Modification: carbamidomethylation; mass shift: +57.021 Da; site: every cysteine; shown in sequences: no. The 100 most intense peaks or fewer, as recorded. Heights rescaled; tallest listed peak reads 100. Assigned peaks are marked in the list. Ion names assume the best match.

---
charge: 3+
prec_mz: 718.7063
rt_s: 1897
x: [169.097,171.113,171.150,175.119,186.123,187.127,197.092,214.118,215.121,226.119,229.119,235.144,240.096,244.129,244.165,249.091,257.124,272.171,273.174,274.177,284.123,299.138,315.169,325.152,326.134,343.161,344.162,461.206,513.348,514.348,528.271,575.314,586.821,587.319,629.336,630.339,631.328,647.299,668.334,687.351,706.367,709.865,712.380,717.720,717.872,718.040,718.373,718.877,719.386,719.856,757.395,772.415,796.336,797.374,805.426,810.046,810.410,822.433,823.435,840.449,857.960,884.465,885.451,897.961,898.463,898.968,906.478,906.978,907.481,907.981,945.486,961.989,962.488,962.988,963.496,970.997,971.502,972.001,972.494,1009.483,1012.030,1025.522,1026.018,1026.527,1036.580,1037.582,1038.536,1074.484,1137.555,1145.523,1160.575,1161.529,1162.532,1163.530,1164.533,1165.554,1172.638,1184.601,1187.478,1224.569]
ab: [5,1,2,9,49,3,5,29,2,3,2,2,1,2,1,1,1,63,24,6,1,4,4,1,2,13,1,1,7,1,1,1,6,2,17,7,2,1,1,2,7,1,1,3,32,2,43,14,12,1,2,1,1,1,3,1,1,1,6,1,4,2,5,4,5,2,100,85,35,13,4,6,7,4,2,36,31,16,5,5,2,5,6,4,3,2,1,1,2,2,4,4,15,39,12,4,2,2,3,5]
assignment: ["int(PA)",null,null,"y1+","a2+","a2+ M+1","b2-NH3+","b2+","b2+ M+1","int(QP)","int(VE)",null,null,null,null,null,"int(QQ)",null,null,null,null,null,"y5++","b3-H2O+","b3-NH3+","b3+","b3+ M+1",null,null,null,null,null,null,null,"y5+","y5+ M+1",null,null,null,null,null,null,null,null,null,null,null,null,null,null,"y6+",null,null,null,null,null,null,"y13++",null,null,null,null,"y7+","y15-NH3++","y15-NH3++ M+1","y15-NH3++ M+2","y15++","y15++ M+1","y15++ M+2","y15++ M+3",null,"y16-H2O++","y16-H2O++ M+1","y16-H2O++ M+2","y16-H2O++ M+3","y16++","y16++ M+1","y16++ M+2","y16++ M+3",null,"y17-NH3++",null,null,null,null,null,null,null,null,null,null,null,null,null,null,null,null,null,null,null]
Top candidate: NVEPATRPYLQQQPTQQR - 90%
Modifications: none; Formula: C92H148N30O30; Error: -0.3 ppm; Intensity explained: 56%; Measured neutral mass: 2153.097 Da; Order not fixed by the main ion series: N1-V2, P4-A5, T6-Q11, P14-Q17

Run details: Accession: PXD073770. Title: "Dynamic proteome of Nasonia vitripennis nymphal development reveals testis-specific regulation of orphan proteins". The sample originates from Nasonia vitripennis. The proteins had been digested by trypsin. Note that the instrument was Q Exactive HF.